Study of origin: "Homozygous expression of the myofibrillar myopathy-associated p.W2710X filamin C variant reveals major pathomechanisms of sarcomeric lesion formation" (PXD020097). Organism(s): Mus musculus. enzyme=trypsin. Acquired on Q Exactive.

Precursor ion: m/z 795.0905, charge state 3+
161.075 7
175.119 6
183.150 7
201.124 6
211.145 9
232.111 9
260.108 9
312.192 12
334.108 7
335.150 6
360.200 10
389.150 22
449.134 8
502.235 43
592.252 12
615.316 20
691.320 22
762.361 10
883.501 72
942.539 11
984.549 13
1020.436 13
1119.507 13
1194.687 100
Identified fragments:
ion	m/z
y1 +R	175.119
y8	883.501
y9 +T	984.549
y11 +PL	1194.687
b2 +(cam)-MA	260.108
b3 +E	389.150
b4 +I	502.235
b5 +L	615.316
a1	161.075
a2	232.111
internal PL-CO	183.150
internal LS	201.124
internal PL	211.145
internal PLT	312.192
Interpretation: (cam)-MAEILSGTETVPLTPVAQEALR, 40%
Observed mass: 2382.250 Da